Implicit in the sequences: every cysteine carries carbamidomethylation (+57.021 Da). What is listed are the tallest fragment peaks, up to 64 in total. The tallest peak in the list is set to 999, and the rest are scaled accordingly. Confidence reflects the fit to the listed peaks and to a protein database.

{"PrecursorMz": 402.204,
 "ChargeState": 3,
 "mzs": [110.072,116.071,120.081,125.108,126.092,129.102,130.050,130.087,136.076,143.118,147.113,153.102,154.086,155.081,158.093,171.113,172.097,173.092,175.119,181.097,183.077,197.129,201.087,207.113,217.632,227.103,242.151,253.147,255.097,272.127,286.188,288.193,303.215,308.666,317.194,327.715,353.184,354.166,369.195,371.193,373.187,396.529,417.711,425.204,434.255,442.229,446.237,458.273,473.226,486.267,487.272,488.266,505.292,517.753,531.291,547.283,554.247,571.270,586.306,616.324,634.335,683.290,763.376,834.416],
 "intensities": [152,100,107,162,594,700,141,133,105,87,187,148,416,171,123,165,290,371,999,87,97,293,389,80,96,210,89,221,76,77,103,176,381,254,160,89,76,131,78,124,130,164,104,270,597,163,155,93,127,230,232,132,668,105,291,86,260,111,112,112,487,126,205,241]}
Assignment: [Acetyl]-KAEAEEAMKR (0.90)
Mods: acetylation on the N-terminus
Elemental formula: C49H85N15O18S
Monoisotopic mass: 1203.5918 Da
Intensity explained: 57%
Bond coverage: 9 of 9
Protein: Laminin subunit gamma-2 (LAMC2, Q13753)
Taxon: Homo sapiens
Measured neutral mass: 1203.590 Da
Fragment assignments: 143.118 (a1), 158.093 (y1-NH3), 171.113 (b1), 173.092 (int AE-CO), 175.119 (y1), 183.077 (int AE-H2O), 201.087 (int AE), 217.632 (y3 2+), 242.151 (b2), 253.147 (y4 2+), 272.127 (int AEA), 286.188 (y2-NH3), 303.215 (y2), 308.666 (y5-H2O 2+), 353.184 (b3-H2O), 354.166 (b3-NH3), 371.193 (b3), 373.187 (y6-H2O 2+), 396.529 (precursor-NH3 3+), 417.711 (y7 2+), 425.204 (b4-NH3), 434.255 (y3), 442.229 (b4), 473.226 (y8-H2O 2+), 488.266 (y4-NH3), 505.292 (y4), 517.753 (y9 2+), 554.247 (b5-NH3), 571.270 (b5), 616.324 (y5-H2O), 634.335 (y5), 683.290 (b6-NH3), 763.376 (y6), 834.416 (y7)

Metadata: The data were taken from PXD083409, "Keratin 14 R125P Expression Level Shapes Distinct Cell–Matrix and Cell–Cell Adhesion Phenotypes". The biological material was derived from Homo sapiens. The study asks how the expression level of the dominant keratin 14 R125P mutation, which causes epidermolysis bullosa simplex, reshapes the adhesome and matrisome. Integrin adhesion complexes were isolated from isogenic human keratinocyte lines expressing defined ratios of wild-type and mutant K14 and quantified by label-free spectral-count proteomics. Proteins were digested with trypsin. The measurements were made on Q Exactive HF.